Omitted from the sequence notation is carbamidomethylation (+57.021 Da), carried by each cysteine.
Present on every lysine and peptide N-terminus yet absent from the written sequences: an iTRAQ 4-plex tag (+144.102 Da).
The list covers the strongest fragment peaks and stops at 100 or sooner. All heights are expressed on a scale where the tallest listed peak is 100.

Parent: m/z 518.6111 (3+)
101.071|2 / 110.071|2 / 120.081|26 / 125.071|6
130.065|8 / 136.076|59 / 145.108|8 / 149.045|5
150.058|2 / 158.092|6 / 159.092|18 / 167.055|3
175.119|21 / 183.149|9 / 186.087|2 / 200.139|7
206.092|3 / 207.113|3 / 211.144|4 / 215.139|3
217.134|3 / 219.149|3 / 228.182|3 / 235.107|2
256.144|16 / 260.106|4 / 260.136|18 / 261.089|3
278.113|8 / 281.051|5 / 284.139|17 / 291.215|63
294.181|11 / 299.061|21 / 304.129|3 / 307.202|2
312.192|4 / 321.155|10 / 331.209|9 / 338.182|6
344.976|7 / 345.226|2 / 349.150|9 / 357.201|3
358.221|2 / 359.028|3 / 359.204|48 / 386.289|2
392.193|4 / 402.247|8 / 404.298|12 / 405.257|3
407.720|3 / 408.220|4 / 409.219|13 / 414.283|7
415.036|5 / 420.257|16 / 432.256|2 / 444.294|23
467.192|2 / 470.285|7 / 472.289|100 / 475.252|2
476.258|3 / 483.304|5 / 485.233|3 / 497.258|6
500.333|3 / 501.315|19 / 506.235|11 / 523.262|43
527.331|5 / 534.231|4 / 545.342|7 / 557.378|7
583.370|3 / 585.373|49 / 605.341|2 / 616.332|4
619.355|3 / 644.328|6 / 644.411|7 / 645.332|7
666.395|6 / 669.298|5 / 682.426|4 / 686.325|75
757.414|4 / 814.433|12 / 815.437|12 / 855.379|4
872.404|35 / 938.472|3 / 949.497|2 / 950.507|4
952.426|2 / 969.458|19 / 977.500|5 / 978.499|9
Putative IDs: {"DVLLPWYNAYR": "confident"}
Calculated monoisotopic mass: 1552.8160 Da; Backbone bonds with an ion: 10 of 10; Precursor neutral mass: 1552.811 Da; Residues whose order the peaks leave open: none
Ion assignments: 136.076 is Y immonium | 145.108 is tag ion | 158.092 is y1-NH3 | 159.092 is W immonium | 175.119 is y1 | 183.149 is int LP-CO | 186.087 is int NA | 207.113 is int AY-CO | 211.144 is int LP | 235.107 is int AY | 256.144 is int PW-CO | 260.136 is b1 | 278.113 is int YN | 284.139 is int PW | 321.155 is y2-NH3 | 331.209 is a2 | 338.182 is y2 | 349.150 is int YNA | 359.204 is b2 | 392.193 is y3-NH3 | 409.219 is y3 | 444.294 is a3 | 472.289 is b3 | 485.233 is y7++ | 506.235 is y4-NH3 | 523.262 is y4 | 557.378 is a4 | 585.373 is b4 | 669.298 is y5-NH3 | 682.426 is b5 | 686.325 is y5 | 855.379 is y6-NH3 | 872.404 is y6 | 952.426 is y7-NH3 | 969.458 is y7

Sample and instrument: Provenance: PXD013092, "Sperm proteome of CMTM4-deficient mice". The specimen is from Mus musculus. Conditions of this sample: material: sperm; itraq mix: Cmtm4 knockout and wild type. The digestion used trypsin. Spectrometer: Q Exactive.